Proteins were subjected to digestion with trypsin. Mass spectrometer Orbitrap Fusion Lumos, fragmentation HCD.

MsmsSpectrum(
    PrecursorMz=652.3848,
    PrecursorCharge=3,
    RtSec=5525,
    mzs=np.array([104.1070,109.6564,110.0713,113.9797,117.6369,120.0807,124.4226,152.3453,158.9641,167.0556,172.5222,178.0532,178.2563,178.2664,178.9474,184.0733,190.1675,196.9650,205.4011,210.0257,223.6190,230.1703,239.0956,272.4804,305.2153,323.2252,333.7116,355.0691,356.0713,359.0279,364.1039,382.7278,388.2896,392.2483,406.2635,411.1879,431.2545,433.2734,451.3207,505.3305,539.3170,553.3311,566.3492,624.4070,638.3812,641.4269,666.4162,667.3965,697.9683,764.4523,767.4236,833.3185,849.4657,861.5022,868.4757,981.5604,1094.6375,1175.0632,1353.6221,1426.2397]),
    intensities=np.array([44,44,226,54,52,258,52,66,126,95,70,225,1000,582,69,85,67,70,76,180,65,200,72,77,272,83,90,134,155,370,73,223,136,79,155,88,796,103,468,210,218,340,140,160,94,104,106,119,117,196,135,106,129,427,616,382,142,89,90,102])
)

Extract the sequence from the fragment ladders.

The neutral mass calculated from the precursor m/z 652.3848 and charge 3+ is 1954.133 Da.

Starting from water plus a proton (19.018), the y series reads from the C-terminus:
y1 451.3207: +432.3029 = K(+304.21)
y2 566.3492: +115.0285 = D
y3 667.3965: +101.0473 = T
y4 764.4523: +97.0558 = P
y5 861.5022: +97.0499 = P
Delta mass, final y ion to intact peptide (MH+): 1093.64 = a gap (residues unknown)

b series, reading in from the N-terminus, initial value a proton (1.007):
b1 406.2635: +405.2562 = T with the terminal +304.21
b2 553.3311: +147.0676 = F
b3 666.4162: +113.0851 = L/I
b5 868.4757: +202.0595 = perhaps A + M, or D + S (order unknown)
b6 981.5604: +113.0847 = L/I
b7 1094.6375: +113.0771 = L/I

Partial sequence: [+304.2071]-TFL(202.0595 Da)LLPPTDK[+304.2071]. Any L could be I.

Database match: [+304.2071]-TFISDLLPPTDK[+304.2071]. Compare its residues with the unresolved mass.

202.0595 Da is SD, whose residues add up to 202.059.
Total: 1954.127 Da calculated, 1954.133 Da from the precursor.

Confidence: confident
Assignments: 431.2545: y_5++, 868.4757: b_5+, 451.3207: y_1+, 861.5022: y_5+, 981.5604: b_6+, 553.3311: b_2+, 305.2153: intact tag, 120.0807: imm. F, 382.7278: y_4++, 764.4523: y_4+, 406.2635: b_1+, 1094.6375: b_7+, 566.3492: y_2+, 667.3965: y_3+, 666.4162: b_3+, 411.1879: internal-PPTD